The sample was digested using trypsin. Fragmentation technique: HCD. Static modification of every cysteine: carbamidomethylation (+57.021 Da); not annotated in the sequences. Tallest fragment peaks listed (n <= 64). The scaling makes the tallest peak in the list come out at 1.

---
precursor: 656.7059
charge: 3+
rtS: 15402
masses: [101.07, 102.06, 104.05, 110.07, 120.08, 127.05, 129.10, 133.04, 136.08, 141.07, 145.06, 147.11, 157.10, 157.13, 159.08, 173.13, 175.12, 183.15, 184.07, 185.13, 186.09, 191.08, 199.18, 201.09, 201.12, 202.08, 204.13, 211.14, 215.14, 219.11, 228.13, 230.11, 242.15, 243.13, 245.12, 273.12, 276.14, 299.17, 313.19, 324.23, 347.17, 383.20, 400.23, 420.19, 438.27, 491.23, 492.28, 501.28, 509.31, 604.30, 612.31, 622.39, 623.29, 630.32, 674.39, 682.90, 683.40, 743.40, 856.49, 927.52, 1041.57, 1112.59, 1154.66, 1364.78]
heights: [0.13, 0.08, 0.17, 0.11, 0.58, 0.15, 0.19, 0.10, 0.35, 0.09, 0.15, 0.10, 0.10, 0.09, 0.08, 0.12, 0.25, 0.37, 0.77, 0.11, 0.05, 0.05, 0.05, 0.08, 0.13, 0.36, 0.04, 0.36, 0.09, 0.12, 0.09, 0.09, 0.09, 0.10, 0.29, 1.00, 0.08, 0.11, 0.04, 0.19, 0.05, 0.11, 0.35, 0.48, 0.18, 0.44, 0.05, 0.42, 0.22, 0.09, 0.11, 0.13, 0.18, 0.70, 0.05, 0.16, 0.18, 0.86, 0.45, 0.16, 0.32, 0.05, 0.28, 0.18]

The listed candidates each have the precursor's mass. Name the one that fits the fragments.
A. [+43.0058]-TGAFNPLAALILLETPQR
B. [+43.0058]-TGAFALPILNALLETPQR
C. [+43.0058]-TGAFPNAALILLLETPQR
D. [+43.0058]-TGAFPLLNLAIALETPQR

Selected: B, [+43.0058]-TGAFALPILNALLETPQR.

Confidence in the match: very high
Annotation: 101.07 is Imm-Q, 102.06 is Imm-E, 120.08 is Imm-F, 145.06 is b1, 157.13 is int. AL-CO, 175.12 is y1, 183.15 is int. LP-CO, 184.07 is b2-H2O, 185.13 is int. AL, 186.09 is int. NA, 202.08 is b2, 211.14 is int. LP, 215.14 is int. LE-CO, 219.11 is int. AF, 228.13 is int. LN, 243.13 is int. LE, 245.12 is a3, 273.12 is b3, 276.14 is int. GAF, 299.17 is int. LNA, 324.23 is int. LPI, 347.17 is int. GAFA, 383.20 is y3-NH3, 400.23 is y3, 420.19 is b4, 438.27 is int. PILN, 491.23 is b5, 501.28 is y4, 509.31 is int. PILNA, 604.30 is b6, 612.31 is y5-H2O, 630.32 is y5, 682.90 is y12²⁺, 683.40 is y12²⁺+i, 743.40 is y6, 856.49 is y7, 927.52 is b9, 1041.57 is b10, 1154.66 is y10, 1364.78 is y12